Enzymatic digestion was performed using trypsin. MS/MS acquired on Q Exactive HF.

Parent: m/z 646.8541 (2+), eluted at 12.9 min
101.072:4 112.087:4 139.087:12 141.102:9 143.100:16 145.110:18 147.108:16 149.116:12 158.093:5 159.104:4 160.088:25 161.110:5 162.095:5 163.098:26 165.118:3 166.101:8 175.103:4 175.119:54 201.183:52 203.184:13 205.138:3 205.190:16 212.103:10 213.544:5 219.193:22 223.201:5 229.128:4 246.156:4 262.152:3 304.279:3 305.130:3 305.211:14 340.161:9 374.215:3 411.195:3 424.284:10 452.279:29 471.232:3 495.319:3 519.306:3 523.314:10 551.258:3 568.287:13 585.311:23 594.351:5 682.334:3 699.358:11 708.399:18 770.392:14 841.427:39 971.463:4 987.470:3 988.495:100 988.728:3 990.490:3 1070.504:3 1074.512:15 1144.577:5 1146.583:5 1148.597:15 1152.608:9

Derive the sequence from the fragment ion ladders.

Precursor neutral mass is 1291.694 Da (m/z 646.8541, charge state 2+).

y series, reading in from the C-terminus, initial value water plus a proton (19.018):
y1 175.119: +156.101 = R
y2 246.156: +71.037 = A
y3 374.215: +128.059 = Q
y5 585.311: +211.096 = a gap that could be N + P
y6 699.358: +114.047 = N
y7 770.392: +71.034 = A
y8 841.427: +71.035 = A
What remains between the final y ion and the whole peptide (MH+)? 451.27 = F with the terminal +304.21

b series, read from the N-terminus, beginning at a proton (1.007):
b1 452.279: +451.272 = F with the terminal +304.21
b2 523.314: +71.035 = A
b3 594.351: +71.037 = A
b4 708.399: +114.048 = N

Putting the steps together: (+304.21)-FAAN<gap 211.096>QAR. This is not a full sequence.

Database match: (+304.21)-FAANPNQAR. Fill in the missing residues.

211.096 = PN (calculated 211.096)
Calculated mass 1291.694 Da; observed 1291.694 Da.

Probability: 99%
Labelled peaks:
y1	175.119
y2	246.156
y3	374.215
y5	585.311
y6	699.358
y7	770.392
y8	841.427
b1	452.279
b2	523.314
b3	594.351
b4	708.399
y1-NH3	158.093
y2-NH3	229.128
y4-NH3	471.232
y5-NH3	568.287
y6-NH3	682.334
a1	424.284
a2	495.319
internal-PNQ	340.161
Q immonium	101.072
R-NH3 immonium	112.087
cleaved tag	305.211